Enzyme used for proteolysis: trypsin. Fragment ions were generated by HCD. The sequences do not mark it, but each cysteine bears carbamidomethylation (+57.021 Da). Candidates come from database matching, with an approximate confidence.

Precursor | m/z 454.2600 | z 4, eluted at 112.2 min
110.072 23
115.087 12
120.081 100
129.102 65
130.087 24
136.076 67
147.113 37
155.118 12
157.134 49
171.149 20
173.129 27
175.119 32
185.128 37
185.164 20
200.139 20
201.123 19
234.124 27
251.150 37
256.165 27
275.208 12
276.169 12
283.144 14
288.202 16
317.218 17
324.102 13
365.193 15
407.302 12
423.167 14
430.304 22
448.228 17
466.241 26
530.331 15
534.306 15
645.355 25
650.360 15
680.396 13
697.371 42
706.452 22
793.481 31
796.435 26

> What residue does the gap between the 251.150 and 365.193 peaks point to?
Peak-to-peak difference 114.043; matches asparagine (N), residue mass 114.043.

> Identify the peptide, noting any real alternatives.
LHNTIALAALVYCVKK, 0.90

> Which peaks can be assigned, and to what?
- imm(H), 110.072
- y1-H2O, 129.102
- y1-NH3, 130.087
- imm(Y), 136.076
- y1, 147.113
- b2, 251.150
- int. ALA, 256.165
- y2, 275.208
- b3, 365.193
- int. VYC, 423.167
- b4-H2O, 448.228
- b4, 466.241
- y4, 534.306
- b6, 650.360
- y5, 697.371
- y6, 796.435

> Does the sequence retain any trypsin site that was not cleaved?
Yes; the enzyme missed 1, after K15.

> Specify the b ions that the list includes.
b2, b3, b4 and b6.

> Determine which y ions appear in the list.
y1, y2, y4, y5 and y6.

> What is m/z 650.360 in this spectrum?
What appears at m/z 650.360 is b6, namely the first 6 residues (LHNTIA), charge 1+.